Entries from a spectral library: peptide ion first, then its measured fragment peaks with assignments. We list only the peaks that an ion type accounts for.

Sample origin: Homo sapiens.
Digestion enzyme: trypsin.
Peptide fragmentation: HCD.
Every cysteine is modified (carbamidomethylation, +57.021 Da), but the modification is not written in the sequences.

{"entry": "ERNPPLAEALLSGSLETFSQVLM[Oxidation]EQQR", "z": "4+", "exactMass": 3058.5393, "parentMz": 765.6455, "m_z": [120.0813,175.1195,201.0877,303.1786,389.7150,400.1950,410.7011,431.2369,445.2318,454.2365,480.7501,481.2467,489.7556,546.2979,560.2805,602.8410,643.3192,646.3591,756.4008,778.4224,820.4014,855.4657,907.4683,919.4678,978.5020,983.5268,1047.5210,1070.5607,1091.5887,1134.5646,1217.6351,1281.6296,1382.6801], "abundance": [143,146,154,148,202,124,100,243,87,569,88,142,999,635,425,297,146,145,295,239,751,105,364,367,801,91,161,156,455,390,101,185,155], "ann": ["imm(F)","y1","internal AE","y2","b7^2","b3","y6^2","y3","b8-H2O^2","b8^2","b9-H2O^2","b9-NH3^2","b9^2","b10^2","y4","b11^2","y5-CH4SO","b12^2","y6-CH4SO","b7","y6","y7-CH4SO","b8","y7","b9","y8-CH4SO","y8","y9-CH4SO","b10","y9","y10-CH4SO","y10","y11"]}
Assignment confidence: near certain, 98%

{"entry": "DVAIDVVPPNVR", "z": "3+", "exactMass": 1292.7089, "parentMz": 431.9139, "m_z": [157.1346,175.1204,185.1300,187.1092,212.1046,215.1043,229.1202,243.1478,274.1895,286.1419,291.6736,300.1578,309.1573,314.1743,371.2316,388.2333,399.2264,408.2282,426.2397,468.2572,485.2870,514.2540,565.3158,582.3404,613.3250,681.4106,895.5063], "abundance": [89,57,68,402,48,238,28,39,19,209,331,208,19,33,35,40,105,30,31,49,424,136,95,999,44,58,52], "ann": ["internal AI-CO","y1","internal AI","a2","internal PN","b2","internal ID","y4^2","y2","b3","y5^2","internal AID","internal PPN","internal DVV","a4","y3","b4","internal VPPN","prec-NH3^3","y4-NH3","y4","b5","y5-NH3","y5","b6","y6","y8"]}
Assignment confidence: near certain, 99%